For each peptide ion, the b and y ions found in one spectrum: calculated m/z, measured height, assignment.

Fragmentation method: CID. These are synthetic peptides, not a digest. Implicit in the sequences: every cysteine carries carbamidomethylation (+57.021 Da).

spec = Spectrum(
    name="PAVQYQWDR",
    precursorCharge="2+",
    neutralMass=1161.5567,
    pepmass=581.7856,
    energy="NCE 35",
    moz=[169.097, 175.119, 268.166, 290.146, 384.177, 396.224, 448.206, 476.225, 497.741, 533.259, 559.287, 604.284, 687.346, 767.347, 873.425, 895.406, 988.452, 994.474, 1065.511],
    h=[14, 7, 23, 10, 1, 23, 3, 35, 10, 5, 24, 36, 13, 100, 7, 84, 26, 69, 20],
    assignment=["b2", "y1", "b3", "y2", "y5(2+)", "b4", "y6(2+)", "y3", "y7(2+)", "y8(2+)", "b5", "y4", "b6", "y5", "b7", "y6", "b8", "y7", "y8"]
)

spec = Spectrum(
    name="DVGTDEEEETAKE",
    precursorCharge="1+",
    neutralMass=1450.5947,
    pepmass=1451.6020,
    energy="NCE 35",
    moz=[448.240, 577.283, 617.241, 706.325, 746.284, 835.368, 875.326, 964.411, 1004.369, 1079.438, 1105.417, 1176.454, 1180.485, 1237.507, 1304.549, 1336.575],
    h=[2, 9, 2, 12, 5, 10, 12, 33, 20, 6, 22, 31, 6, 28, 5, 100],
    assignment=["y4", "y5", "b6", "y6", "b7", "y7", "b8", "y8", "b9", "y9", "b10", "b11", "y10", "y11", "b12", "y12"]
)

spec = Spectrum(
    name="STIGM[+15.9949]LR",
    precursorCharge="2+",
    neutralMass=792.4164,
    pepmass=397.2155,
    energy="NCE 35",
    moz=[175.119, 189.087, 288.203, 302.171, 303.176, 353.699, 359.193, 435.238, 492.260, 506.228, 605.344, 619.312, 706.392],
    h=[2, 36, 5, 5, 47, 5, 2, 4, 74, 2, 100, 2, 1],
    assignment=["y1", "b2", "y2", "b3", "y5(2+)", "y6(2+)", "b4", "y3", "y4", "b5", "y5", "b6", "y6"]
)

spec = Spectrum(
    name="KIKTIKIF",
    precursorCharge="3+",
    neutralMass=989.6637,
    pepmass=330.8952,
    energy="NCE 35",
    moz=[121.597, 166.086, 242.186, 279.170, 356.758, 370.281, 375.250, 407.265, 431.792, 471.329, 520.349, 584.413, 621.397, 712.508, 749.492],
    h=[8, 96, 42, 19, 7, 84, 14, 78, 77, 2, 100, 11, 17, 1, 1],
    assignment=["b2(2+)", "y1", "b2", "y2", "b6(2+)", "b3", "y6(2+)", "y3", "y7(2+)", "b4", "y4", "b5", "y5", "b6", "y6"]
)

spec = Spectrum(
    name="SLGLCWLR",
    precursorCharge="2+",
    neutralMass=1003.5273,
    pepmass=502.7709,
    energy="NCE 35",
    moz=[175.119, 201.123, 258.145, 288.203, 317.660, 371.229, 374.202, 402.713, 459.255, 474.282, 531.260, 634.313, 717.339, 747.397, 804.419, 830.423],
    h=[4, 5, 4, 3, 1, 7, 2, 5, 6, 100, 2, 17, 1, 2, 36, 2],
    assignment=["y1", "b2", "b3", "y2", "y4(2+)", "b4", "y5(2+)", "y6(2+)", "y7(2+)", "y3", "b5", "y4", "b6", "y5", "y6", "b7"]
)

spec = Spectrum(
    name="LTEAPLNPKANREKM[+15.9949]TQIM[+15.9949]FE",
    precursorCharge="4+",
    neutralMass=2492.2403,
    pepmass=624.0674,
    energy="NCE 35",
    moz=[215.139, 295.129, 344.182, 415.219, 435.914, 442.164, 448.881, 478.928, 486.895, 510.574, 512.271, 518.295, 521.626, 530.246, 555.248, 570.638, 585.624, 594.767, 647.007, 661.333, 672.818, 683.307, 684.702, 693.684, 717.363, 717.889, 729.839, 733.714, 739.398, 765.358, 782.736, 784.355, 829.405, 836.451, 855.454, 877.932, 931.390, 934.953, 970.007, 991.495, 1035.583, 1040.022, 1075.540, 1188.527],
    h=[22, 10, 1, 4, 1, 4, 1, 1, 1, 1, 1, 3, 1, 3, 3, 1, 6, 1, 1, 2, 7, 1, 2, 87, 100, 89, 2, 12, 27, 2, 8, 2, 1, 1, 2, 7, 1, 2, 1, 1, 1, 9, 2, 1],
    assignment=["b2", "y2", "b3", "b4", "b12(3+)", "y3", "y10(3+)", "b13(3+)", "y11(3+)", "y12(3+)", "b5", "b10(2+)", "b14(3+)", "y8(2+)", "y4", "b15(3+)", "y14(3+)", "y9(2+)", "b17(3+)", "y16(3+)", "y10(2+)", "y5", "b18(3+)", "y17(3+)", "y18(3+)", "b13(2+)", "y11(2+)", "b19(3+)", "b7", "y12(2+)", "b20(3+)", "y6", "y13(2+)", "b8", "b15(2+)", "y14(2+)", "y7", "y15(2+)", "b17(2+)", "y16(2+)", "b10", "y17(2+)", "y18(2+)", "y9"]
)

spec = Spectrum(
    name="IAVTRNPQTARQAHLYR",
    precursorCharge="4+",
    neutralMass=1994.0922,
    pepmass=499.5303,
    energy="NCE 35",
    moz=[175.119, 185.128, 226.137, 263.145, 271.176, 284.197, 294.666, 315.179, 328.198, 338.182, 372.540, 376.724, 385.245, 394.214, 403.567, 415.227, 440.754, 446.253, 447.578, 451.266, 472.265, 507.783, 515.618, 537.626, 541.346, 553.313, 558.307, 571.308, 588.325, 604.331, 604.847, 607.667, 622.336, 655.389, 659.362, 670.863, 704.394, 727.884, 752.441, 772.924, 787.421, 805.935, 829.466, 856.459, 880.500, 941.511, 1052.585],
    h=[1, 3, 1, 1, 1, 1, 1, 1, 1, 1, 1, 1, 1, 1, 1, 1, 1, 1, 6, 1, 1, 1, 1, 1, 1, 1, 3, 24, 1, 2, 100, 1, 3, 2, 1, 1, 1, 1, 1, 1, 1, 1, 1, 1, 1, 1, 1],
    assignment=["y1", "b2", "y3(2+)", "y6(3+)", "b5(2+)", "b3", "y4(2+)", "y7(3+)", "b6(2+)", "y2", "y9(3+)", "b7(2+)", "b4", "y6(2+)", "b11(3+)", "y10(3+)", "b8(2+)", "b12(3+)", "y11(3+)", "y3", "y7(2+)", "y8(2+)", "b14(3+)", "y13(3+)", "b5", "b15(3+)", "y9(2+)", "y14(3+)", "y4", "y15(3+)", "b11(2+)", "b16(3+)", "y10(2+)", "b6", "y5", "y11(2+)", "b13(2+)", "y12(2+)", "b7", "b14(2+)", "y6", "y13(2+)", "b15(2+)", "y14(2+)", "b8", "y16(2+)", "b10"]
)

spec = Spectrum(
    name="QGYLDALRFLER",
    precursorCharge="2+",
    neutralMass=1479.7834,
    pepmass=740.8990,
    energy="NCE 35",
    moz=[304.162, 349.151, 417.246, 417.253, 452.772, 459.246, 462.235, 510.285, 532.780, 564.314, 566.827, 577.262, 648.299, 648.359, 653.843, 676.870, 720.415, 761.383, 833.499, 904.536, 917.484, 1019.563, 1064.552, 1132.647, 1177.636, 1295.711, 1306.679, 1352.732],
    h=[3, 4, 6, 6, 100, 1, 1, 5, 1, 15, 4, 6, 8, 8, 3, 5, 2, 1, 1, 26, 3, 3, 2, 1, 2, 1, 20, 1],
    assignment=["y2", "b3", "y3", "y6(2+)", "y7(2+)", "b8(2+)", "b4", "y8(2+)", "b9(2+)", "y4", "y9(2+)", "b5", "b6", "y10(2+)", "b11(2+)", "y11(2+)", "y5", "b7", "y6", "y7", "b8", "y8", "b9", "y9", "b10", "y10", "b11", "y11"]
)

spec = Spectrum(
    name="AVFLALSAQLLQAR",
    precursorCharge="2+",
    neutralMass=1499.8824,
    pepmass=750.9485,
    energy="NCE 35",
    moz=[246.156, 318.181, 374.215, 400.243, 431.265, 487.299, 500.301, 502.302, 535.819, 592.362, 600.383, 615.386, 665.896, 702.419, 715.430, 728.441, 773.456, 799.478, 886.510, 901.514, 999.595, 1014.598, 1070.632, 1127.682, 1183.716, 1255.741, 1326.778, 1330.784],
    h=[19, 2, 79, 1, 6, 47, 2, 13, 1, 2, 22, 40, 7, 20, 6, 47, 9, 29, 32, 14, 18, 52, 8, 100, 1, 39, 16, 1],
    assignment=["y2", "b3", "y3", "y7(2+)", "b4", "y4", "y9(2+)", "b5", "y10(2+)", "y11(2+)", "y5", "b6", "y12(2+)", "b7", "y13(2+)", "y6", "b8", "y7", "y8", "b9", "y9", "b10", "y10", "b11", "y11", "b12", "b13", "y12"]
)

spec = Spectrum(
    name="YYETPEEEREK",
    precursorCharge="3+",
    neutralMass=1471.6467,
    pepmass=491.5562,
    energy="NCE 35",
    moz=[147.113, 216.632, 276.155, 281.153, 327.134, 345.674, 410.196, 432.257, 456.177, 458.722, 509.246, 557.224, 561.299, 573.767, 599.257, 655.299, 663.778, 690.342, 783.320, 819.384, 912.362, 916.437, 1017.485, 1041.405],
    h=[1, 1, 1, 1, 9, 1, 1, 1, 1, 7, 9, 1, 1, 100, 1, 17, 1, 1, 1, 1, 1, 1, 1, 1],
    assignment=["y1", "y3(2+)", "y2", "y4(2+)", "b2", "y5(2+)", "y6(2+)", "y3", "b3", "y7(2+)", "y8(2+)", "b4", "y4", "y9(2+)", "b9(2+)", "y10(2+)", "b10(2+)", "y5", "b6", "y6", "b7", "y7", "y8", "b8"]
)

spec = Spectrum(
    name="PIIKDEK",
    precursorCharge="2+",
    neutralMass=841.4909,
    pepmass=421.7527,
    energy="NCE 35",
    moz=[147.113, 211.144, 260.142, 276.155, 284.179, 316.684, 324.228, 348.700, 373.226, 391.182, 452.323, 519.277, 567.350, 632.361, 696.393, 745.445],
    h=[3, 12, 1, 63, 1, 1, 4, 1, 3, 4, 5, 7, 100, 38, 6, 5],
    assignment=["y1", "b2", "y4(2+)", "y2", "b5(2+)", "y5(2+)", "b3", "b6(2+)", "y6(2+)", "y3", "b4", "y4", "b5", "y5", "b6", "y6"]
)

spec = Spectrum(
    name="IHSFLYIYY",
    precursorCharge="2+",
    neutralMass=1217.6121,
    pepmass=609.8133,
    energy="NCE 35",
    moz=[182.081, 243.129, 251.150, 338.182, 345.145, 381.203, 437.745, 458.229, 485.251, 519.276, 553.271, 598.335, 621.292, 734.376, 761.398, 874.482, 881.444, 968.476, 1037.546, 1105.535],
    h=[8, 1, 1, 1, 64, 1, 7, 11, 1, 62, 1, 8, 5, 1, 21, 100, 1, 1, 46, 1],
    assignment=["y1", "b4(2+)", "b2", "b3", "y2", "b6(2+)", "b7(2+)", "y3", "b4", "b8(2+)", "y8(2+)", "b5", "y4", "y5", "b6", "b7", "y6", "y7", "b8", "y8"]
)